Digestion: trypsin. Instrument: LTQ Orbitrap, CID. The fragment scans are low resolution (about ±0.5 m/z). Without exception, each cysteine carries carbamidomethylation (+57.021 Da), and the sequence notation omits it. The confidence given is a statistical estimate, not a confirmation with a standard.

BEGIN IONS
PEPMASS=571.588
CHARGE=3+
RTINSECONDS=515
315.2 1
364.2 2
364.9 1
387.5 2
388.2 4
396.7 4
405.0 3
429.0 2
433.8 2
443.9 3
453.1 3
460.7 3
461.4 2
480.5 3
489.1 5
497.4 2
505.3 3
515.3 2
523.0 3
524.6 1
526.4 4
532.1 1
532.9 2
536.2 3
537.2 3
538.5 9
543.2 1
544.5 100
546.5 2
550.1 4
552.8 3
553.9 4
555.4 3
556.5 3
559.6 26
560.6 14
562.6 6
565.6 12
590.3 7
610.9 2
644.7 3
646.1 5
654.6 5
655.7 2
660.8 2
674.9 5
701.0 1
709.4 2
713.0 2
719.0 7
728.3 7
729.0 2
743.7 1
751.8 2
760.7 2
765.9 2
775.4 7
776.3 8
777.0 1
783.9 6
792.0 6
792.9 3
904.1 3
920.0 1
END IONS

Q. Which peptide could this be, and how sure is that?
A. QEM[+15.9949]KEM[+15.9949]QGENESLK [99%]

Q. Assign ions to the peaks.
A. prec-H2O^3 (565.6), y5 (590.3), y11^2 (654.6), y12^2 (728.3), y7 (776.3)